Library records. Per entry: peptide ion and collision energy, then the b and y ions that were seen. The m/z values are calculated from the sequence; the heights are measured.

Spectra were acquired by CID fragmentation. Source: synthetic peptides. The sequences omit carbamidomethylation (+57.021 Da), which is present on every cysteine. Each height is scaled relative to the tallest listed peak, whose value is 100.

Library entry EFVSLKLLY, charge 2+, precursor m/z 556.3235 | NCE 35
182.081/56 = y1
277.118/16 = b2
295.165/16 = y2
368.734/1 = y6^2
376.187/12 = b3
408.249/6 = y3
409.245/2 = b7^2
418.268/9 = y7^2
463.219/3 = b4
465.787/9 = b8^2
491.802/1 = y8^2
536.344/100 = y4
576.303/5 = b5
649.428/19 = y5
704.398/3 = b6
736.460/64 = y6
817.482/8 = b7
835.529/32 = y7
930.566/59 = b8
982.597/1 = y8

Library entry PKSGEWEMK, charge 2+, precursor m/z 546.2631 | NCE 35
226.155/25 = b2
250.129/1 = b5^2
278.153/18 = y2
297.141/1 = y4^2
313.187/4 = b3
343.169/1 = b6^2
370.208/1 = b4
390.173/1 = y6^2
407.196/3 = y3
473.210/2 = b8^2
497.737/17 = y8^2
499.251/10 = b5
593.275/9 = y4
685.330/4 = b6
722.318/1 = y5
779.339/14 = y6
814.373/33 = b7
866.371/100 = y7
945.413/19 = b8
994.466/5 = y8

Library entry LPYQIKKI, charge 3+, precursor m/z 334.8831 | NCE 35
132.102/1 = y1
194.650/1 = y3^2
211.144/2 = b2
251.192/1 = y4^2
260.197/1 = y2
315.221/1 = y5^2
372.226/1 = b6^2
374.207/1 = b3
388.292/1 = y3
396.753/13 = y6^2
436.274/3 = b7^2
445.279/100 = y7^2
501.376/1 = y4
502.266/1 = b4
615.350/1 = b5
629.434/1 = y5
743.445/1 = b6
792.498/1 = y6

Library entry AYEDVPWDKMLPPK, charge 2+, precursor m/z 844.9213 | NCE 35
244.166/1 = y2
341.218/27 = y3
364.150/2 = b3
414.736/1 = y7^2
454.302/2 = y4
479.177/11 = b4
552.753/1 = b9^2
556.302/7 = y9^2
578.246/10 = b5
585.343/2 = y5
605.836/13 = y10^2
618.274/1 = b10^2
663.350/3 = y11^2
674.816/1 = b11^2
675.298/1 = b6
713.438/12 = y6
723.342/1 = b12^2
727.871/8 = y12^2
809.403/5 = y13^2
828.465/5 = y7
861.378/1 = b7
976.405/2 = b8
1014.544/4 = y8
1104.500/1 = b9
1111.597/100 = y9
1210.665/7 = y10
1235.540/3 = b10
1325.692/3 = y11
1348.624/39 = b11
1445.677/2 = b12
1454.735/2 = y12
1542.730/1 = b13

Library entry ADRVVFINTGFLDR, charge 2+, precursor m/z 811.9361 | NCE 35
290.146/1 = y2
343.172/4 = b3
401.235/1 = b7^2
403.230/1 = y3
442.241/1 = b4
458.256/1 = b8^2
468.251/1 = y8^2
537.291/1 = b10^2
541.309/2 = b5
550.298/1 = y4
591.319/1 = y10^2
607.320/2 = y5
667.367/1 = b12^2
688.378/4 = b6
708.367/3 = y6
718.904/100 = y12^2
724.880/1 = b13^2
776.418/1 = y13^2
801.462/2 = b7
822.410/5 = y7
915.505/3 = b8
935.495/6 = y8
1016.552/1 = b9
1073.574/3 = b10
1082.563/12 = y9
1181.631/8 = y10
1220.642/3 = b11
1280.700/9 = y11
1333.726/1 = b12
1436.801/1 = y12
1448.753/17 = b13

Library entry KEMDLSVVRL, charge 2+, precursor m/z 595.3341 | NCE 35
258.145/8 = b2
287.190/1 = y5^2
288.203/11 = y2
309.152/1 = b5^2
387.271/14 = y3
389.185/9 = b3
401.245/1 = y7^2
402.202/1 = b7^2
451.736/1 = b8^2
486.340/26 = y4
504.212/43 = b4
529.787/38 = b9^2
531.287/4 = y9^2
573.372/70 = y5
617.296/13 = b5
686.456/98 = y6
704.328/5 = b6
801.483/45 = y7
803.397/10 = b7
902.465/8 = b8
932.523/93 = y8
1058.566/1 = b9
1061.566/100 = y9

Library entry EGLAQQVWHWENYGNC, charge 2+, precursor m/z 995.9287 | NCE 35
293.091/5 = y2
300.155/2 = b3
350.113/18 = y3
371.193/1 = b4
499.251/5 = b5
513.176/23 = y4
540.204/1 = y8^2
618.301/1 = b10^2
627.219/26 = y5
627.310/26 = b6
633.243/1 = y9^2
682.777/6 = y10^2
726.378/15 = b7
739.844/8 = b12^2
746.807/6 = y11^2
756.262/15 = y6
810.836/19 = y12^2
821.376/26 = b13^2
846.355/16 = y13^2
849.887/14 = b14^2
906.908/84 = b15^2
912.457/18 = b8
931.407/21 = y15^2
942.341/30 = y7
1049.516/14 = b9
1079.400/31 = y8
1235.596/20 = b10
1265.479/49 = y9
1364.548/100 = y10
1364.638/100 = b11
1478.681/40 = b12
1492.606/9 = y11
1641.745/71 = b13
1691.702/1 = y13
1698.766/18 = b14
1812.809/4 = b15

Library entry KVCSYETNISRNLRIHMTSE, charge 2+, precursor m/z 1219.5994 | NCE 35
388.201/1 = b3
467.181/1 = y4
475.233/1 = b4
604.240/5 = y5
638.297/2 = b5
672.346/2 = y11^2
717.324/3 = y6
726.849/1 = b12^2
767.339/6 = b6
783.391/2 = b13^2
785.910/2 = y13^2
836.433/16 = y14^2
861.441/14 = b14^2
868.387/4 = b7
873.425/11 = y7
900.955/4 = y15^2
917.983/5 = b15^2
982.430/6 = b8
982.486/6 = y16^2
986.509/20 = y8
986.513/20 = b16^2
1026.002/39 = y17^2
1052.033/9 = b17^2
1095.514/8 = b9
1100.552/15 = y9
1102.557/15 = b18^2
1106.018/11 = y18^2
1146.073/40 = b19^2
1155.552/100 = y19^2
1182.546/7 = b10
1256.653/1 = y10
1338.647/6 = b11
1343.685/3 = y11
1452.690/7 = b12
1456.769/4 = y12
1565.774/5 = b13
1570.812/1 = y13
1671.859/11 = y14
1721.875/3 = b14
1800.902/2 = y15
1834.959/1 = b15
1972.018/1 = b16

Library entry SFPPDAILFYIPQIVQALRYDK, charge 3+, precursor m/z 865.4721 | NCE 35
332.160/1 = b3
347.698/1 = y5^2
383.216/1 = y6^2
425.203/1 = y3
429.213/1 = b4
447.246/1 = y7^2
544.240/1 = b5
553.322/1 = y9^2
581.304/1 = y4
615.277/1 = b6
617.351/1 = y10^2
665.878/1 = y11^2
694.388/1 = y5
722.420/2 = y12^2
728.361/3 = b7
765.425/1 = y6
803.951/6 = y13^2
841.445/4 = b8
877.485/5 = y14^2
893.484/1 = y7
934.027/11 = y15^2
988.514/2 = b9
990.569/11 = y16^2
992.552/1 = y8
1026.088/6 = y17^2
1083.602/3 = y18^2
1085.607/1 = b19^2
1105.636/1 = y9
1132.128/62 = y19^2
1151.577/1 = b10
1180.654/100 = y20^2
1224.652/2 = b21^2
1233.695/1 = y10
1264.661/1 = b11
1330.748/1 = y11
1443.832/1 = y12
1602.857/1 = b14